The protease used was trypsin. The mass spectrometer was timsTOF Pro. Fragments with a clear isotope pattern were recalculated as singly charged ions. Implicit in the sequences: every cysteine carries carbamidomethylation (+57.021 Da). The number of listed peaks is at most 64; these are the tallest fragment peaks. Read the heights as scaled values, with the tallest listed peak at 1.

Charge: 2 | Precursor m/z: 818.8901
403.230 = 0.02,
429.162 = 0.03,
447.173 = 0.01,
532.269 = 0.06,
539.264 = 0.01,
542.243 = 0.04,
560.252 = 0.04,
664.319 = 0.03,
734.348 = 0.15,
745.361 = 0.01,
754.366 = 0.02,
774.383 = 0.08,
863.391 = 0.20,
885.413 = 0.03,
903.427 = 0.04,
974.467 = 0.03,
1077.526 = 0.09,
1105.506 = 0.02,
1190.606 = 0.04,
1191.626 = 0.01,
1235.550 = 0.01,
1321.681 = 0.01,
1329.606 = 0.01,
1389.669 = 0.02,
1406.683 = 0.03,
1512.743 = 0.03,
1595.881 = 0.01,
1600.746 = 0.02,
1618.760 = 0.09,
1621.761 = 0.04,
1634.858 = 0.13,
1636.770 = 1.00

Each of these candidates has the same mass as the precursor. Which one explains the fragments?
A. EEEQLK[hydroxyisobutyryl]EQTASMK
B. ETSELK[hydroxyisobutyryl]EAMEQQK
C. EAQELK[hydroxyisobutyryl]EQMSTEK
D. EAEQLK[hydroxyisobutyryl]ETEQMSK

Chosen: B (ETSELK[hydroxyisobutyryl]EAMEQQK).

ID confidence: 0.90
Fragment matches: y3 = 403.230; b4-H2O = 429.162; b4 = 447.173; y4 = 532.269; y8²⁺ = 539.264; b5-H2O = 542.243; b5 = 560.252; y6 = 734.348; y12-H2O²⁺ = 745.361; y12²⁺ = 754.366; b6 = 774.383; y7 = 863.391; b7-H2O = 885.413; b7 = 903.427; b8 = 974.467; y8 = 1077.526; b9 = 1105.506; y9 = 1190.606; y11-NH3 = 1389.669; y11 = 1406.683; prec = 1636.770